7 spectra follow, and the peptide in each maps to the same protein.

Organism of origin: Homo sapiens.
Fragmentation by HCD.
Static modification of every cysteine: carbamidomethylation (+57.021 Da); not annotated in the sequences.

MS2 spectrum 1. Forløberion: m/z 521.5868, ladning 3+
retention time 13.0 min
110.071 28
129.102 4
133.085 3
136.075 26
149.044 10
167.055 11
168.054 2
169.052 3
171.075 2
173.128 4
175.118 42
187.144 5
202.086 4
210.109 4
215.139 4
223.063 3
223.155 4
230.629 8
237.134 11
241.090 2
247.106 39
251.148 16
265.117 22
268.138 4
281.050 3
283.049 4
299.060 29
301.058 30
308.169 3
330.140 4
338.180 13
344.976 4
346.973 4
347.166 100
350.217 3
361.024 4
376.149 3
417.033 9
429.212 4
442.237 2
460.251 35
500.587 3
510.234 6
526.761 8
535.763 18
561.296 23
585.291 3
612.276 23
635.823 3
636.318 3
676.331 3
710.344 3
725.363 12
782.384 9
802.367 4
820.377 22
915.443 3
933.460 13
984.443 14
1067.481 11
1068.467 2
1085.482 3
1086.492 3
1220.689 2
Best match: EYTVHLGSDTLGDR [0.99]
Annotated peaks: immonium H 110.071 | immonium Y 136.075 | y1 175.118 | internal TL-CO 187.144 | internal TL 215.139 | internal HL-CO 223.155 | y4²⁺ 230.629 | internal VH 237.134 | internal HL 251.148 | a2 265.117 | internal HLG 308.169 | y3-NH3 330.140 | internal TVH 338.180 | y3 347.166 | internal VHL 350.217 | b3-H2O 376.149 | y4-H2O 442.237 | y4 460.251 | y10-H2O²⁺ 526.761 | y10²⁺ 535.763 | y5 561.296 | y11²⁺ 585.291 | b5-H2O 612.276 | y12²⁺ 635.823 | y6 676.331 | b6-H2O 725.363 | b7-H2O 782.384 | y8-H2O 802.367 | y8 820.377 | y9-H2O 915.443 | y9 933.460 | b9-H2O 984.443 | b10-H2O 1085.482 | b10-H2O isotope 1086.492

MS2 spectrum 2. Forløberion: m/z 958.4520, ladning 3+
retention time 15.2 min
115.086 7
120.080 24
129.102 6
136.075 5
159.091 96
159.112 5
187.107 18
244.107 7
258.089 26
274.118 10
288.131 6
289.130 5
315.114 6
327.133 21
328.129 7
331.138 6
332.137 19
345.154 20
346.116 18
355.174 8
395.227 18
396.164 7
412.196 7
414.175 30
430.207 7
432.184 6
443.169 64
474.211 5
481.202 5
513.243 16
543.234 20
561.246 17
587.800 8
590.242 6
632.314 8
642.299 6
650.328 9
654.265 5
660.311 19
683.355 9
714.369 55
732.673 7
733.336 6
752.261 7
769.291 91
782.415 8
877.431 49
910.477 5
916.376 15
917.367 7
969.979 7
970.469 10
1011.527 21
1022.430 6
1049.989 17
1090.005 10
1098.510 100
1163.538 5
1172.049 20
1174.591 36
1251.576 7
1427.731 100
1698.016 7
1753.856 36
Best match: VSWGTFPCGQPNDPGVYTQVCKFTK [0.99]
Annotated peaks: immonium F 120.080 | y1-H2O 129.102 | immonium Y 136.075 | immonium W 159.091 | a2 159.112 | b2 187.107 | internal WG 244.107 | internal PC 258.089 | internal SW 274.118 | internal CK 289.130 | internal SWG 331.138 | internal WGT 345.154 | internal CGQ 346.116 | b3-H2O 355.174 | y3 395.227 | b4-H2O 412.196 | b4 430.207 | internal SWGT 432.184 | internal PCGQ 443.169 | internal PNDPG 481.202 | b5-H2O 513.243 | y9²⁺ 587.800 | internal PCGQPN 654.265 | b6-H2O 660.311 | y5 683.355 | y12²⁺ 714.369 | y6 782.415 | y15²⁺ 877.431 | y7 910.477 | y17²⁺ 969.979 | y8 1011.527 | y18²⁺ 1049.989 | y19-NH3²⁺ 1090.005 | y19²⁺ 1098.510 | y20-NH3²⁺ 1163.538 | y20²⁺ 1172.049 | y9 1174.591 | y12 1427.731 | y15 1753.856

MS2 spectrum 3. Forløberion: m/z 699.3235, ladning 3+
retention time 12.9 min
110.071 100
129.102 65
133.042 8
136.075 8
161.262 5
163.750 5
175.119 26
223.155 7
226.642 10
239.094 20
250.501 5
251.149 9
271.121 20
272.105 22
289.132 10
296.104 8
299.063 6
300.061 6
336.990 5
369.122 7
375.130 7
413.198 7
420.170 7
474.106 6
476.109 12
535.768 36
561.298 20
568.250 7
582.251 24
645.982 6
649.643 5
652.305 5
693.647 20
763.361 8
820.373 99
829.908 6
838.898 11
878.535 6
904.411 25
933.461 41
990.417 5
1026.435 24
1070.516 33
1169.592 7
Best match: CKMNEYTVHLGSDTLGDR [0.99]
Annotated peaks: immonium H 110.071 | a1 133.042 | immonium Y 136.075 | y1 175.119 | internal HL-CO 223.155 | internal HL 251.149 | b2-H2O 271.121 | b2-NH3 272.105 | b2 289.132 | internal MNE 375.130 | b3 420.170 | y10²⁺ 535.768 | y5 561.298 | b9²⁺ 582.251 | y17³⁺ 645.982 | parent-NH3³⁺ 693.647 | y7 763.361 | y8 820.373 | y15-H2O²⁺ 829.908 | y15²⁺ 838.898 | y16²⁺ 904.411 | y9 933.461 | b8 1026.435 | y10 1070.516 | y11 1169.592

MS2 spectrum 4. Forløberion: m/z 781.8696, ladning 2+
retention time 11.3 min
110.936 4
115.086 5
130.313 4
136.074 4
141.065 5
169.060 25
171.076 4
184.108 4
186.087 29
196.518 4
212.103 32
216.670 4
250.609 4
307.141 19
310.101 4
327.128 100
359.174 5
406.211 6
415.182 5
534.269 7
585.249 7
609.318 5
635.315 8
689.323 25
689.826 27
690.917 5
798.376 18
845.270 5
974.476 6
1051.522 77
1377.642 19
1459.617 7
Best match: GQPNDPGVYTQVCK [0.99]
Annotated peaks: immonium Y 136.074 | b2-NH3 169.060 | internal PN-CO 184.108 | b2 186.087 | internal PN 212.103 | y2 307.141 | internal PND 327.128 | y3 406.211 | y4 534.269 | y5 635.315 | y12²⁺ 689.323 | y12²⁺ isotope 689.826 | y6 798.376 | y9 1051.522 | y12 1377.642

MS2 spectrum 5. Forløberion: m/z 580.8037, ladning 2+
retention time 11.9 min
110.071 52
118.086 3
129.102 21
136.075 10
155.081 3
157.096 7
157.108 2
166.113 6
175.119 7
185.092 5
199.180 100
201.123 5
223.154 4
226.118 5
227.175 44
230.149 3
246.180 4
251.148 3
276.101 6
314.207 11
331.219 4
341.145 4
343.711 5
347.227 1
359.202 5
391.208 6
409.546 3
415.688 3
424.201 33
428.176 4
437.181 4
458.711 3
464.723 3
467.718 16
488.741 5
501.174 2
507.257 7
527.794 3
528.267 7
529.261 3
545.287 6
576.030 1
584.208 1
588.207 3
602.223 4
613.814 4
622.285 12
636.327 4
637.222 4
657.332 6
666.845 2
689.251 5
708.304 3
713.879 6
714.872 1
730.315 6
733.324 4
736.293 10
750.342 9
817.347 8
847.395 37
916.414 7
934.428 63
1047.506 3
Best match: LISPQDCTKV [0.99]
Annotated peaks: y1 118.086 | internal SP-CO 157.096 | internal SP 185.092 | a2 199.180 | internal IS 201.123 | internal PQ 226.118 | b2 227.175 | internal TK 230.149 | y2 246.180 | b3 314.207 | internal PQD 341.145 | y3 347.227 | y7-NH3²⁺ 415.688 | y7²⁺ 424.201 | internal SPQD 428.176 | y8-H2O²⁺ 458.711 | y8²⁺ 467.718 | internal PQDC 501.174 | y4 507.257 | internal PQDCT 602.223 | y5 622.285 | b6-H2O 636.327 | internal PQDCTK 730.315 | y6 750.342 | y7 847.395 | y8-H2O 916.414 | y8 934.428 | y9 1047.506

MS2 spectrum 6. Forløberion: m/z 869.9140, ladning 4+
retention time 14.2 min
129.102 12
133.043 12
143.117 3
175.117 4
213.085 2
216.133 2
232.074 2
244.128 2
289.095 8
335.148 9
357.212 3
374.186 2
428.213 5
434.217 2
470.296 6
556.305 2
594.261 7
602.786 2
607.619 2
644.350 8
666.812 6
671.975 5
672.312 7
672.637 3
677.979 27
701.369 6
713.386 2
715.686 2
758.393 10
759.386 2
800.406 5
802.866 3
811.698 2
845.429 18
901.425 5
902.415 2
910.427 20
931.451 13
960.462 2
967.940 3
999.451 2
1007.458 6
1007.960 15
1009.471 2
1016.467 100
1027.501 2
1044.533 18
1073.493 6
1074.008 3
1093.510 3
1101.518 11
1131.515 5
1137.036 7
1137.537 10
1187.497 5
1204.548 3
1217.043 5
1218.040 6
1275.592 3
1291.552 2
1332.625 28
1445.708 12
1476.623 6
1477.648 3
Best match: KDLLENSMLCAGIPDSKKNACNGDSGGPLVCR [0.99]
Annotated peaks: immonium C(cam) 133.043 | y1 175.117 | internal PD 213.085 | a2 216.133 | internal CA 232.074 | b2 244.128 | internal CAG 289.095 | y2 335.148 | b3 357.212 | internal PDSK 428.213 | y3 434.217 | b4 470.296 | internal PDSKK 556.305 | b10²⁺ 602.786 | y5 644.350 | b12²⁺ 666.812 | y19³⁺ 677.979 | y6 701.369 | b6 713.386 | y7 758.393 | b7 800.406 | y15²⁺ 802.866 | y23³⁺ 811.698 | y8 845.429 | y17-H2O²⁺ 901.425 | y17²⁺ 910.427 | b8 931.451 | y9 960.462 | y18²⁺ 967.940 | y10-H2O 999.451 | y19-H2O²⁺ 1007.458 | y19-NH3²⁺ 1007.960 | y19²⁺ 1016.467 | b9-NH3 1027.501 | b9 1044.533 | y21²⁺ 1101.518 | y11 1131.515 | y22²⁺ 1137.036 | y22²⁺ isotope 1137.537 | y23²⁺ 1217.043 | b11 1275.592 | y12 1291.552 | b12 1332.625 | b13 1445.708 | y14 1476.623

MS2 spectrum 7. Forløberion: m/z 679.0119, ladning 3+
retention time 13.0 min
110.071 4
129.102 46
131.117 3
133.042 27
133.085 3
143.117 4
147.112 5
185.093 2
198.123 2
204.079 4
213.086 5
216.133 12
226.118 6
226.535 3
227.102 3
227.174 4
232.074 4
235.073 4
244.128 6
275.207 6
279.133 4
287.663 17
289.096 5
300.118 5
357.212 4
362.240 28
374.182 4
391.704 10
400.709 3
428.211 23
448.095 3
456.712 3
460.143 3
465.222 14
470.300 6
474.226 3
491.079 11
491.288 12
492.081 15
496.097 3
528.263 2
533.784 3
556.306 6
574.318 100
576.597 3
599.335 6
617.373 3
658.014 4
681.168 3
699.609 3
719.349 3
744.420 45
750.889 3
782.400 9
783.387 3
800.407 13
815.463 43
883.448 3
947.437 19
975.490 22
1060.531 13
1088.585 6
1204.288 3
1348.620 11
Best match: KDLLENSM[Oxidation]LCAGIPDSKK [0.99]
Annotated peaks: y1-H2O 129.102 | immonium C(cam) 133.042 | y1 147.112 | internal PD-CO 185.093 | internal CA-CO 204.079 | internal PD 213.086 | a2 216.133 | b2-H2O 226.118 | b2-NH3 227.102 | internal LL 227.174 | internal CA 232.074 | internal SM[Oxidation] 235.073 | b2 244.128 | y2 275.207 | y5²⁺ 287.663 | internal CAG 289.096 | internal PDS 300.118 | b3 357.212 | y3 362.240 | b7-H2O²⁺ 391.704 | b7²⁺ 400.709 | internal PDSK 428.211 | b8-H2O²⁺ 465.222 | b4 470.300 | b8²⁺ 474.226 | y5-H2O 556.306 | y5 574.318 | b5 599.335 | y7 744.420 | b7-H2O 782.400 | b7-NH3 783.387 | b7 800.407 | y8 815.463 | b8-CH4SO 883.448 | b8 947.437 | y9 975.490 | b9 1060.531 | y10 1088.585 | b12 1348.620

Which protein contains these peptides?
Kallikrein-7 (KLK7, P49862).

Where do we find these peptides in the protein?
CKMNEYTVHLGSDTLGDR (71-88), EYTVHLGSDTLGDR (75-88), LISPQDCTKV (170-179), KDLLENSMLCAGIPDSKK (181-198), KDLLENSMLCAGIPDSKKNACNGDSGGPLVCR (181-212), VSWGTFPCGQPNDPGVYTQVCKFTK (219-243), GQPNDPGVYTQVCK (227-240).

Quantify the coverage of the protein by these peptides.
85/253 residues (34%).